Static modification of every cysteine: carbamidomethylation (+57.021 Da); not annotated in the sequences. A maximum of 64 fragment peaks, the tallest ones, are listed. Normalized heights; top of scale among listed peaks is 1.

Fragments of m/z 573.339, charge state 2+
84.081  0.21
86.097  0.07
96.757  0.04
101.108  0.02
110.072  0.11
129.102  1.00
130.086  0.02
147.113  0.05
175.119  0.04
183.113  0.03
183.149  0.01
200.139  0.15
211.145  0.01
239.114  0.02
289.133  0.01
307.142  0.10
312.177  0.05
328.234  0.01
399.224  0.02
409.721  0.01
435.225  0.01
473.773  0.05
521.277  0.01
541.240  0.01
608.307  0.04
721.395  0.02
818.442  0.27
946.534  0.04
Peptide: AKKPISTICK (confident, 99%)
Modified residues: only the fixed ones; Calculated mass: 1144.6638 Da; Intensity explained: 87%; Backbone bonds with an ion: 7 of 9; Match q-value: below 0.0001; Protein match: Choline/carnitine acyltransferase domain-containing protein (TRIADDRAFT_21352, B3RPE6); Protein positions: 280-289; Neutral mass: 1144.663 Da; Residues the ladder does not order: A1-K2, T7-I8
Peak assignments: y1 (147.113); y2 (307.142); y4 (521.277); y5 (608.307); y6 (721.395); y7 (818.442); y7²⁺ (409.721); y8 (946.534); y8²⁺ (473.773); b2 (200.139); b3 (328.234); y1-H2O (129.102); y1-NH3 (130.086); y2-H2O (289.133); b2-NH3 (183.113); internal PIST (399.224); imm(K-NH3) (84.081); imm(L/I) (86.097); imm(K) (101.108)

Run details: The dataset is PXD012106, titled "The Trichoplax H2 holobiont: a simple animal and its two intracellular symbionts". Organism of origin: Trichoplax sp. H2. Conditions of this sample: material: whole animals. Protein digestion was performed with trypsin. How were the spectra acquired? On Q Exactive, using HCD.